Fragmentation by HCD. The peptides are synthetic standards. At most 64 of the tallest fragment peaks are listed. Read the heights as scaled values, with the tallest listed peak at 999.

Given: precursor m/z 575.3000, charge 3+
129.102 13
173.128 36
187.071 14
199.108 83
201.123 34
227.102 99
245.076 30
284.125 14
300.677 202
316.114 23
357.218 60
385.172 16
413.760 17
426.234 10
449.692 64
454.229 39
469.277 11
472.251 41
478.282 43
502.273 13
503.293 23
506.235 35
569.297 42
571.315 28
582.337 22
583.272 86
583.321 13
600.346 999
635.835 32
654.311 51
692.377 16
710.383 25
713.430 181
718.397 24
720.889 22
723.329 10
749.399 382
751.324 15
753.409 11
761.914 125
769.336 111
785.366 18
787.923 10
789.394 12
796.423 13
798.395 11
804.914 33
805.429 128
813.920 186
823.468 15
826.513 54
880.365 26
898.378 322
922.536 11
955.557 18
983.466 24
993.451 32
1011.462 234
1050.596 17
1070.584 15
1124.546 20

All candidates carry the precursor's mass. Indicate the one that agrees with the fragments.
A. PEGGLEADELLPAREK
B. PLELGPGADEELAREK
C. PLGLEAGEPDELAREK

A, peptide PEGGLEADELLPAREK. The b and y ion matches total 26 for A, 3 for B and 3 for C.

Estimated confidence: 0.99
Explained peaks: 129.102 (y1-H2O), 187.071 (int(EG)), 199.108 (a2), 227.102 (b2), 245.076 (int(DE)), 284.125 (b3), 300.677 (y5++), 316.114 (int(EAD)), 357.218 (y6++), 413.760 (y7++), 426.234 (a5), 454.229 (b5), 469.277 (y8-H2O++), 478.282 (y8++), 503.293 (y4), 569.297 (parent-H2O+++), 571.315 (y10++), 582.337 (y5-H2O), 583.272 (b6), 583.321 (y5-NH3), 600.346 (y5), 635.835 (y11++), 654.311 (b7), 692.377 (y12++), 713.430 (y6), 720.889 (y13++), 749.399 (y14++), 751.324 (b8-H2O), 769.336 (b8), 789.394 (b15++), 804.914 (y15-H2O++), 813.920 (y15++), 826.513 (y7), 880.365 (b9-H2O), 898.378 (b9), 955.557 (y8), 983.466 (a10), 993.451 (b10-H2O), 1011.462 (b10), 1070.584 (y9), 1124.546 (b11)